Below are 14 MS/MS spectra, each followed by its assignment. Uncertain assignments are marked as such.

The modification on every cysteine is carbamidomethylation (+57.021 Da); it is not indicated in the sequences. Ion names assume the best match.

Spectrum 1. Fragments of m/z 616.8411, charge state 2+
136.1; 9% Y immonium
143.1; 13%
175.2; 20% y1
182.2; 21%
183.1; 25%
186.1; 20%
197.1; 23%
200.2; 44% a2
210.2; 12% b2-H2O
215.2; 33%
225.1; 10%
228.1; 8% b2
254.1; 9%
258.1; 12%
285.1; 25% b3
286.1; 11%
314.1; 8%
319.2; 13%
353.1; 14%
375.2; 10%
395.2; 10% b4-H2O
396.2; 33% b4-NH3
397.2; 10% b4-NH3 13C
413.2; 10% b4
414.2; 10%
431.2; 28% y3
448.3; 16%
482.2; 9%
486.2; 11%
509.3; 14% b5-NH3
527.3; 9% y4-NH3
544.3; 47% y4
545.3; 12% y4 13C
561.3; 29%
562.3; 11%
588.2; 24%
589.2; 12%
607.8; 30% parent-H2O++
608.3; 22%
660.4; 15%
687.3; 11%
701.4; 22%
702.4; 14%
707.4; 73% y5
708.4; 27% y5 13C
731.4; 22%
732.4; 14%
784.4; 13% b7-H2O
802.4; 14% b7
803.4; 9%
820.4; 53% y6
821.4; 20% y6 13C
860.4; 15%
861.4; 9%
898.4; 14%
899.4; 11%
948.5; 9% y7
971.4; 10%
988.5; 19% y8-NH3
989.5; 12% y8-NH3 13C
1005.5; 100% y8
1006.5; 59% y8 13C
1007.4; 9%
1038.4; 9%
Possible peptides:
1) QVGQLYLQQR (very high, 99%)
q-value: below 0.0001 | Protein: Glycine--tRNA ligase alpha subunit (glyQ, Q10XW9) | Position in protein: 270-279 | Residues whose order the peaks leave open: Q1-V2

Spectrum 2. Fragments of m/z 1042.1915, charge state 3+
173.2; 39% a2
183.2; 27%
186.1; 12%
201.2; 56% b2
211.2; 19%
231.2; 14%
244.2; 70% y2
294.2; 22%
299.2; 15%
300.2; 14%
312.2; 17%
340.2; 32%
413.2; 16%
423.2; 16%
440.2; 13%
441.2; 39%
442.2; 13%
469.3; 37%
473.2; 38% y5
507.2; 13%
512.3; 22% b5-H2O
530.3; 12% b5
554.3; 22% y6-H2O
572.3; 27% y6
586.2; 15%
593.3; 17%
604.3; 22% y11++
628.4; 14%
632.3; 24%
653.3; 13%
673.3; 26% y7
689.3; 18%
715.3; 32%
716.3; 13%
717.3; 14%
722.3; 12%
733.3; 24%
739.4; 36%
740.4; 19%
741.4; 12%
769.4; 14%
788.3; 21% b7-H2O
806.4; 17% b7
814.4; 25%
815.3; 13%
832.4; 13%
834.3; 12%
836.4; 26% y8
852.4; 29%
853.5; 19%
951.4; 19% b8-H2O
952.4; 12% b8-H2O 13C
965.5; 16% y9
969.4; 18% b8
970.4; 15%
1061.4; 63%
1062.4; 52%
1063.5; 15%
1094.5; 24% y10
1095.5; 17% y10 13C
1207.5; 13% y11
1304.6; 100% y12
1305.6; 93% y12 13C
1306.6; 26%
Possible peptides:
1) TVVTEFEYPLTELGQLPLEEYTVGGDPK (very high, 99%)
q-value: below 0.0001 | Protein: Transketolase, central region (Tery_4645, Q10VV8) | Position in protein: 364-391 | Residues whose order the peaks leave open: T1-V2, V3-E5, F6-E7, P9-L16, G24-D26, P27-K28

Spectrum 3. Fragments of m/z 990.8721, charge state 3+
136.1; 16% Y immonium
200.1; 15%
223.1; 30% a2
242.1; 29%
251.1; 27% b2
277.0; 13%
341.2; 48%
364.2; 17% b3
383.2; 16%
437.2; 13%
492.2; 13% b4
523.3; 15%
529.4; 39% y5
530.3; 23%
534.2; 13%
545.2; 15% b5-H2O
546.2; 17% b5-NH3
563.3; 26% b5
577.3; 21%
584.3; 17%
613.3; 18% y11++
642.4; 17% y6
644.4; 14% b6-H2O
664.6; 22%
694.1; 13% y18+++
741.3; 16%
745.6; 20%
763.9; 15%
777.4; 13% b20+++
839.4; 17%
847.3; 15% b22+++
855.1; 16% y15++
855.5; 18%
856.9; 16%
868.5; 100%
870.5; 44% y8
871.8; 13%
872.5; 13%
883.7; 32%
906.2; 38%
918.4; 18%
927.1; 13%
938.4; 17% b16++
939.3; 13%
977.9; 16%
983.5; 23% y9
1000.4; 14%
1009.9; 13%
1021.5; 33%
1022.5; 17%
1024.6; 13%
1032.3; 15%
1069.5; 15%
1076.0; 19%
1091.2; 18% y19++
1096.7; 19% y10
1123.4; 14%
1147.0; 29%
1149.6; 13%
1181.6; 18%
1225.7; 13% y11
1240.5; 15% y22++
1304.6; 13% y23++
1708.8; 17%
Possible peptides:
1) SYLQAVQTEKNPEEKEIIIDLPLATK (high, 90%)
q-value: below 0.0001 | Protein: Photosystem I reaction center subunit III (Tery_1634, Q115B4) | Position in protein: 105-130 | Residues whose order the peaks leave open: S1-Y2, V6-Q7, E9-N11, P12-K15, I19-D20, L23-K26

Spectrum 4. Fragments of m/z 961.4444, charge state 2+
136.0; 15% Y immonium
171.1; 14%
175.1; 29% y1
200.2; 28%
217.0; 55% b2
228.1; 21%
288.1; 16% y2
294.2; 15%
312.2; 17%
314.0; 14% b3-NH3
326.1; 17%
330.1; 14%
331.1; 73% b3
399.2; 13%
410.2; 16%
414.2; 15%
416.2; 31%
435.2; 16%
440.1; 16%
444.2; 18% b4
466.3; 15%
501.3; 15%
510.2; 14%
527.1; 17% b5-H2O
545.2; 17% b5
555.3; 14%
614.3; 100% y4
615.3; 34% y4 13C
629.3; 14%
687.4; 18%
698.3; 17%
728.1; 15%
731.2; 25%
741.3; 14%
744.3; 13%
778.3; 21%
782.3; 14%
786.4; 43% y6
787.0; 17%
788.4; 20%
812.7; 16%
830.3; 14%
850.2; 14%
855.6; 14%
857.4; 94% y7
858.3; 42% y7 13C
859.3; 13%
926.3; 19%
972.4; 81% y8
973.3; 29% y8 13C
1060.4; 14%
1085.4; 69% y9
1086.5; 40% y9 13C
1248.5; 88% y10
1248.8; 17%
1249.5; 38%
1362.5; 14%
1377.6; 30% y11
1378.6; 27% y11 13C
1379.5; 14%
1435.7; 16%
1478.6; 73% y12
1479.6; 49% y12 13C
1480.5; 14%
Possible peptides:
1) SENITEYLDAGDYYLR (very high, 99%)
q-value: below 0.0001 | Protein: Peptidase-like (Tery_1461, Q115S3) | Residues whose order the peaks leave open: S1-E2, G11-D12

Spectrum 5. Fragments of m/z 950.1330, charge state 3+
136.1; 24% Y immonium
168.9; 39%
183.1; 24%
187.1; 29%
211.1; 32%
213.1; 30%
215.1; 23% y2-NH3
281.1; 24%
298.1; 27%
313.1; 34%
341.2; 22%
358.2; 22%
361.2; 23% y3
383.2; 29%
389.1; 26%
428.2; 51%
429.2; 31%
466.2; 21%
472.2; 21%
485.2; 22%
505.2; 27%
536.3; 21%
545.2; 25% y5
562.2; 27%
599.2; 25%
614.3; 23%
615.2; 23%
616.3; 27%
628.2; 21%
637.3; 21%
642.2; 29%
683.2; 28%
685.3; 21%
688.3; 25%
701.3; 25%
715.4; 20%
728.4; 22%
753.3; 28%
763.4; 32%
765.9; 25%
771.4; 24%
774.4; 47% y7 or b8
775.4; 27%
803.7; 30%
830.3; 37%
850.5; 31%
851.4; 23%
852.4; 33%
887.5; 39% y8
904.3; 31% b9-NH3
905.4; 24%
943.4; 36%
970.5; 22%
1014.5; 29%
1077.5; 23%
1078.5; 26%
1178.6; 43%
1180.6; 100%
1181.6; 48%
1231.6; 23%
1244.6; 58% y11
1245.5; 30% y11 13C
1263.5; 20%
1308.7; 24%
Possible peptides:
1) GYPNTPSGM(ox)PGVETSLPLM(ox)LTQAIEGR (low, 60%)
2) other (low, 40%)

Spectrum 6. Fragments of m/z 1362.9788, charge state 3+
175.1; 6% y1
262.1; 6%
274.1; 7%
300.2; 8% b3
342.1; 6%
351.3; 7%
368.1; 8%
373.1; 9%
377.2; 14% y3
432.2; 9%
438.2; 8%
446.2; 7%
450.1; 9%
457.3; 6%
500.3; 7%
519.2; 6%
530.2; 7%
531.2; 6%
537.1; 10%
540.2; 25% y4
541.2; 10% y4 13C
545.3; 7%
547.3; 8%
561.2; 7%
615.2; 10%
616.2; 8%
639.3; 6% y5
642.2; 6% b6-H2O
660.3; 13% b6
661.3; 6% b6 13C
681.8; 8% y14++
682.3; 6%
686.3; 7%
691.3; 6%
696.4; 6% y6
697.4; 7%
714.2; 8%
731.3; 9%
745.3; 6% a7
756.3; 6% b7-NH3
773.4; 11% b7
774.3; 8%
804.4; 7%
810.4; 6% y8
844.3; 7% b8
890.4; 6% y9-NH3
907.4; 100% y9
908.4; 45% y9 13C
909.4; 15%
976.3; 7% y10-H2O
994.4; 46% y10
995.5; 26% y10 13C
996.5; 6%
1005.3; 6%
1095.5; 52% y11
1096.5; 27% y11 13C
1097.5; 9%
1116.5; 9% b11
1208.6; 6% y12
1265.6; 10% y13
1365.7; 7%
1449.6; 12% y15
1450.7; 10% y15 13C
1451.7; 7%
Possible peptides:
1) LDAVNFIASNASCIVSDAVAGICCESPGLTSPGGGVYTTR (high, 90%)
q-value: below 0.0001 | Protein: Phycobilisome protein (Tery_0984, Q117G0) | Position in protein: 38-77 | Residues whose order the peaks leave open: L1-A3, V4-F6, S9-A11, S12-E25

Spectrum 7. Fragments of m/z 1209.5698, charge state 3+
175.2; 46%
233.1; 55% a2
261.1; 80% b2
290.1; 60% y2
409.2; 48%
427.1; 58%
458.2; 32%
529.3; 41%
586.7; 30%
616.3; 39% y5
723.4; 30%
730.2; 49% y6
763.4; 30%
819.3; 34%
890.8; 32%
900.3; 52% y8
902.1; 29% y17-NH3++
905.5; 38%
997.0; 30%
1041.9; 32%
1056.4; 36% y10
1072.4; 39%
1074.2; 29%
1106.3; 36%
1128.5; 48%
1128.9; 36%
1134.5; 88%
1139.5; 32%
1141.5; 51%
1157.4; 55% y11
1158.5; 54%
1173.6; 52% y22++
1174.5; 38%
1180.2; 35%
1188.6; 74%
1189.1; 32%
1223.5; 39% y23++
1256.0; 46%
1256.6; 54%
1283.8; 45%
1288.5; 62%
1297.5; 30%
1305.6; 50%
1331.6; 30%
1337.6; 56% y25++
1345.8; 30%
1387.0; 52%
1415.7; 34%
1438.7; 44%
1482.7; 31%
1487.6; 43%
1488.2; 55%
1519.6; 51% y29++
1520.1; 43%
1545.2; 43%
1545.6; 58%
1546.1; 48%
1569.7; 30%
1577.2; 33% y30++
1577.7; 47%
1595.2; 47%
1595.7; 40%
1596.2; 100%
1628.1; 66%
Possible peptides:
1) YPLTDGSGYVEVATTRPETM(ox)LGDTGVAVNPNDDR (high, 90%)
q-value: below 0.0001 | Protein: Valine--tRNA ligase (valS, Q10YZ0) | Position in protein: 208-241 | Residues whose order the peaks leave open: Y1-P2, L3-T4, G6-Y9, V10-E11, A13-D23, G25-V26, A27-V28, P30-D32, D33-R34

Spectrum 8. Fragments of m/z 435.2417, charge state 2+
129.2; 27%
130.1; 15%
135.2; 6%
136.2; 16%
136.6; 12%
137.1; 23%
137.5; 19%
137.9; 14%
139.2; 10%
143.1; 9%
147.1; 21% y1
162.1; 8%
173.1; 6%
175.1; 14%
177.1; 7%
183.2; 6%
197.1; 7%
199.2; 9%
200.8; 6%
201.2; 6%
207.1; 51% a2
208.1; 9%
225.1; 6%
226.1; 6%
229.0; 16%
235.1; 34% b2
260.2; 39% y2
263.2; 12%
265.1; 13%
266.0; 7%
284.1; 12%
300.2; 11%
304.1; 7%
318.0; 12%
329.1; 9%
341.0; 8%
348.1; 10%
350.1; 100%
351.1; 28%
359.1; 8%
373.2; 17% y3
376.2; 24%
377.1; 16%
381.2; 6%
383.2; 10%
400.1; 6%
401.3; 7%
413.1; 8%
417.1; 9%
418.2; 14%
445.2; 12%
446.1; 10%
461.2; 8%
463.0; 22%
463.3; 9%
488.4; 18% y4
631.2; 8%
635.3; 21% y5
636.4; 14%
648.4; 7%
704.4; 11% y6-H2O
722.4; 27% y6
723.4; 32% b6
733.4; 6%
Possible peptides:
1) FSFDILK (very high, 99%)
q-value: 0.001 | Protein: Transcriptional regulator, GntR family (Tery_2504, Q111W3) | Position in protein: 283-289 | Residues whose order the peaks leave open: none

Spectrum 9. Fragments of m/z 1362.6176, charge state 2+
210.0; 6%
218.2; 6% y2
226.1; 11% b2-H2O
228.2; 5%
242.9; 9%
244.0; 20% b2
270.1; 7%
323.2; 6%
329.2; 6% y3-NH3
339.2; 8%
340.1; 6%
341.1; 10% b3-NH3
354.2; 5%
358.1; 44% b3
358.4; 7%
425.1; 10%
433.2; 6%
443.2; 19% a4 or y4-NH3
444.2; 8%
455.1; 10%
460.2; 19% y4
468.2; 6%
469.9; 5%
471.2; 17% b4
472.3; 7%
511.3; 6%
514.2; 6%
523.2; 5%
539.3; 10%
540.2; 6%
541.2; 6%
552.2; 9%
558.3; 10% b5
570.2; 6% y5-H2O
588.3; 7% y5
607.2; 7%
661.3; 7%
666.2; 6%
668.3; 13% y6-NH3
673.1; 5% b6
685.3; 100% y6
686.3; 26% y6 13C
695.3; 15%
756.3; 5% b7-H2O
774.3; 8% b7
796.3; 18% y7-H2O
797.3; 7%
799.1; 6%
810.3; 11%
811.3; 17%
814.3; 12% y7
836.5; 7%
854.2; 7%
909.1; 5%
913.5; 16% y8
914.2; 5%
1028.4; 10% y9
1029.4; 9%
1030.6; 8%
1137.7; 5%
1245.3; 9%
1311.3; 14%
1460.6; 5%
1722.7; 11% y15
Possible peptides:
1) NENISDTLDPGDYYVDVEPQNQAK (very high, 99%)
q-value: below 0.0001 | Protein: Peptidase-like (Tery_1891, Q114C7) | Position in protein: 756-779 | Residues whose order the peaks leave open: N1-E2, L8-D9, P10-V15, N21-Q22, A23-K24

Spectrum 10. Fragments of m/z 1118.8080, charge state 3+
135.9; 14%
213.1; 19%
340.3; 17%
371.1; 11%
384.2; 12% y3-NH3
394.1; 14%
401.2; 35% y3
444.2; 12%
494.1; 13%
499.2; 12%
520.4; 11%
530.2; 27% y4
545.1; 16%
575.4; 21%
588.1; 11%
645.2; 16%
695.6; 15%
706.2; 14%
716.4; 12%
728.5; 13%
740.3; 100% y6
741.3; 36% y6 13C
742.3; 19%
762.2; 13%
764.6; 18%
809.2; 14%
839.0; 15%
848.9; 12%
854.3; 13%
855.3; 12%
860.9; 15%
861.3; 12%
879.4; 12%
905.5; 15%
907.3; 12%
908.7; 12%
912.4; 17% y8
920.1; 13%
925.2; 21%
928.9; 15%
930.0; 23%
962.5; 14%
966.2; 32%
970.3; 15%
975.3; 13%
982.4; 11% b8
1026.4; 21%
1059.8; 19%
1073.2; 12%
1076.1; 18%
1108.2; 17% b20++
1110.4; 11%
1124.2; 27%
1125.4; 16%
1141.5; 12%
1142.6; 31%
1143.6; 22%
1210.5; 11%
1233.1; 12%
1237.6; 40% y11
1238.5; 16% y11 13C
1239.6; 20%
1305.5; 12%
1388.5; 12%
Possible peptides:
1) YLISM(ox)DENSENNADSDDSTPDIGDPIEPER (high, 90%)
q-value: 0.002 | Protein: peptidylprolyl isomerase (Tery_2705, Q111D0) | Position in protein: 298-327 | Residues whose order the peaks leave open: Y1-N8, S9-T19, D21-I22, G23-D24, P25-I26, P28-R30

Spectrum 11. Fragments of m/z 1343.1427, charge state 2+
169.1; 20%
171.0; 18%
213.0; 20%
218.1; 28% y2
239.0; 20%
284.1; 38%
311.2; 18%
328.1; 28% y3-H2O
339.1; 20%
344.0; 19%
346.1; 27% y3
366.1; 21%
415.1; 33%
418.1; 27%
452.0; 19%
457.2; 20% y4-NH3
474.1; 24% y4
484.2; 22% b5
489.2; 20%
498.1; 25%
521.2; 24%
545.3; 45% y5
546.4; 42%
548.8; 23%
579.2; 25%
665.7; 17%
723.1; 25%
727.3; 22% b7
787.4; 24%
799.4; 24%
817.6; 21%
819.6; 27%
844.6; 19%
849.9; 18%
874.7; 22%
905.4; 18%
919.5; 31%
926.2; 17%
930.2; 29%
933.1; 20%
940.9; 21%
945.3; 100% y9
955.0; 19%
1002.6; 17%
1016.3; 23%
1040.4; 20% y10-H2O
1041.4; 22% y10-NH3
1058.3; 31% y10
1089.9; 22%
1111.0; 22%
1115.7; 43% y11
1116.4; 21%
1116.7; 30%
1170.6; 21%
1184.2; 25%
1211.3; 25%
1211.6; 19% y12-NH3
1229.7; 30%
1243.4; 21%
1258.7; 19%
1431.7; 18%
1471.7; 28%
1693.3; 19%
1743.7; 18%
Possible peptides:
1) LPVSSNEDEDEELIGIGDEVAQQAK (high, 90%)
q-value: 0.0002 | Protein: Trypsin-co-occurring domain-containing protein (Tery_1734, Q114S8) | Position in protein: 47-71 | Residues whose order the peaks leave open: L1-S5, N6-E7, D8-I14, G17-V20, A24-K25

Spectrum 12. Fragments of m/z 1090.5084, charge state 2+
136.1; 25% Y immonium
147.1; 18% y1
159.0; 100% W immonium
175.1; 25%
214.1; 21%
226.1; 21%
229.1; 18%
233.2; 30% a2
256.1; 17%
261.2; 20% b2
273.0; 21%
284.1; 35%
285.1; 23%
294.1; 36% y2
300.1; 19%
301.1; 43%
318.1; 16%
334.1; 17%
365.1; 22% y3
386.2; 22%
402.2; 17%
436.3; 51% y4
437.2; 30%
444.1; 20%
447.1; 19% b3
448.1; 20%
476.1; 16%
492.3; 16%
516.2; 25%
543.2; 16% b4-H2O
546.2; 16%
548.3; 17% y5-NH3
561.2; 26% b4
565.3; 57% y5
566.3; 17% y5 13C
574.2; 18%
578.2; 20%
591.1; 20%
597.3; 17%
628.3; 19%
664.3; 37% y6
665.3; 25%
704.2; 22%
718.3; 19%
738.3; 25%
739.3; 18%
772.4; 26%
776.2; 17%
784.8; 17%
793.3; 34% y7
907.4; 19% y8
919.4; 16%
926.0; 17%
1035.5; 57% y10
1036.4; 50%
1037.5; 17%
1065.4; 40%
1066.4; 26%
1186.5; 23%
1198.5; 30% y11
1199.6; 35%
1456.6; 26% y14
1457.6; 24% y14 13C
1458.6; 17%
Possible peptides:
1) LFWNYGSNYGANEVEAAFK (very high, 99%)
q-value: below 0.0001 | Protein: Aldo/keto reductase (Tery_0458, Q119A8) | Position in protein: 27-45 | Residues whose order the peaks leave open: L1-F2, G6-N8, G10-A11

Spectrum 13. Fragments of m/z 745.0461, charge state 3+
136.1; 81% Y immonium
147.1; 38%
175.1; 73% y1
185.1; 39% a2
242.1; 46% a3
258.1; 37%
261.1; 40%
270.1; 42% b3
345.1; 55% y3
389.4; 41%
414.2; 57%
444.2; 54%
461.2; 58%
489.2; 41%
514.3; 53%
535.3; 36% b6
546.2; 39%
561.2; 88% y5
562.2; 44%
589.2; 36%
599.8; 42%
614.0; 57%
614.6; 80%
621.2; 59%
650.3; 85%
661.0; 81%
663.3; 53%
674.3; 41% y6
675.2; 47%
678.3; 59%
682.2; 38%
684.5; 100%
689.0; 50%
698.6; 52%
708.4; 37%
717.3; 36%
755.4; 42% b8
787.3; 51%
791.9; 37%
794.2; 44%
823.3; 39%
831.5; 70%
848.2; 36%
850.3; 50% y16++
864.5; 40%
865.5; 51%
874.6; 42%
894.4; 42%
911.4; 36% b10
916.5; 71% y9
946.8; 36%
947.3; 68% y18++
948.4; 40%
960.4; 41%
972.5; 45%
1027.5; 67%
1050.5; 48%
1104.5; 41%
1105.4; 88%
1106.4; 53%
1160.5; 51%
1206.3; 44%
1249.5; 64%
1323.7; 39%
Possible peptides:
1) LVGAPPGYVGYDQGGQLSEAVR (high, 90%)
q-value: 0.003 | Protein: Chaperone protein ClpB (clpB, Q10YU4) | Position in protein: 684-705 | Residues whose order the peaks leave open: L1-G3, G7-Y8, V9-G10, Y11-Q13, G14-Q16, S18-E19, A20-V21

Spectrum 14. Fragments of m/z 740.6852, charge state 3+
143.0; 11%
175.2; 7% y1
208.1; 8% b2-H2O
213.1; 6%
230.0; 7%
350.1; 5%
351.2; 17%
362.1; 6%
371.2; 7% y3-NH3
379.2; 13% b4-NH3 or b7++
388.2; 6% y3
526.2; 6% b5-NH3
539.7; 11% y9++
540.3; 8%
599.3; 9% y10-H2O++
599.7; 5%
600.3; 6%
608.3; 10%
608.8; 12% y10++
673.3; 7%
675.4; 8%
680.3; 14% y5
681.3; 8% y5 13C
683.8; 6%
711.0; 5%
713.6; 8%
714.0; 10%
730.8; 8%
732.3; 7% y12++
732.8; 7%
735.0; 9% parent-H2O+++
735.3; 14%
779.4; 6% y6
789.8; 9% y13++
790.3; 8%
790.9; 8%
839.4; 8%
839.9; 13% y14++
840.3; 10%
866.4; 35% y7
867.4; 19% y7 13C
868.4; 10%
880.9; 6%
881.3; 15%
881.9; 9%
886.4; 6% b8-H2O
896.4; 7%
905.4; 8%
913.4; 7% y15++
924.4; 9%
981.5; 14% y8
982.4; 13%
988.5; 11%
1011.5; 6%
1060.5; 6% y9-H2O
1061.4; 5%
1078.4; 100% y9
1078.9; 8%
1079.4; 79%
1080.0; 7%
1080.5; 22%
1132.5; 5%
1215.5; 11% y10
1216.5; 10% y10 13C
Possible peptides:
1) QPAVM(ox)VDFTHPDSVYENVR (very high, 99%)
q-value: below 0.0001 | Protein: 4-hydroxy-tetrahydrodipicolinate reductase (dapB, Q10YI1) | Position in protein: 78-96 | Residues whose order the peaks leave open: Q1-V4, F8-T9, Y15-E16, N17-V18

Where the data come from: The biological source of the sample is Trichodesmium erythraeum IMS101. Trichodesmium erythraeum IMS101 was grown under replete, iron-limited, phosphorus-limited and Fe/P co-limited conditions. Cell lines had been selected under 380 or 750 ppm CO2 for about 7 years. The study compares label-free proteomes across nutrient and CO2 treatments with three biological replicates each. Experimental condition: strain: IMS101. Digestion enzyme: trypsin. Instrument | Orbitrap Fusion. The fragment scans are low resolution (about ±0.5 m/z).